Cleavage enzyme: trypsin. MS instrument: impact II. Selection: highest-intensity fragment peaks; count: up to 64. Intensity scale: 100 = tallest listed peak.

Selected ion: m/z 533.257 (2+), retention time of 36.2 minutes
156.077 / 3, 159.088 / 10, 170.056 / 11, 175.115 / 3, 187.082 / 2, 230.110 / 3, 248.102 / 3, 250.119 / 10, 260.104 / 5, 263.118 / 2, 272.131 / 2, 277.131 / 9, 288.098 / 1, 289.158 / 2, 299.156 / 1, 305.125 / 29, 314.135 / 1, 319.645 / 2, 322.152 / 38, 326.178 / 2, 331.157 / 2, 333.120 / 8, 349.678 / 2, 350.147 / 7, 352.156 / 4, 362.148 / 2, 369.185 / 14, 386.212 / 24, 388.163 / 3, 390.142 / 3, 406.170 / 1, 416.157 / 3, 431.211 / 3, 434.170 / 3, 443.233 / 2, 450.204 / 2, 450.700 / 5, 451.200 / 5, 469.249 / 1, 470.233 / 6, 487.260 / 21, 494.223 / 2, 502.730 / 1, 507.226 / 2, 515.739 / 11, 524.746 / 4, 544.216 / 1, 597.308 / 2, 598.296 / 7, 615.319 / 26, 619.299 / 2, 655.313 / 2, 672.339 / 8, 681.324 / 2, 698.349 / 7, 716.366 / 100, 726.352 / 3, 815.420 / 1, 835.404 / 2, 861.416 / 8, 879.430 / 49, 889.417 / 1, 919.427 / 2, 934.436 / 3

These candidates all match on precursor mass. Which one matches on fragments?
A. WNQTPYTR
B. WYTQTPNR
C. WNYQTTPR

Answer: B

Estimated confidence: secure, 99%
Fragment assignments:
- y2, 289.158
- y3, 386.212
- y4, 487.260
- y5, 615.319
- y6, 716.366
- y7, 879.430
- b2, 350.147
- b3, 451.200
- y2-NH3, 272.131
- y3-NH3, 369.185
- y4-H2O, 469.249
- y4-NH3, 470.233
- y5-H2O, 597.308
- y5-NH3, 598.296
- y5-H2O++, 299.156
- y6-H2O, 698.349
- y6-H2O++, 349.678
- y7-H2O, 861.416
- y7-H2O++, 431.211
- a2, 322.152
- precursor-NH3++, 524.746
- internal TQT, 331.157
- internal YTQT, 494.223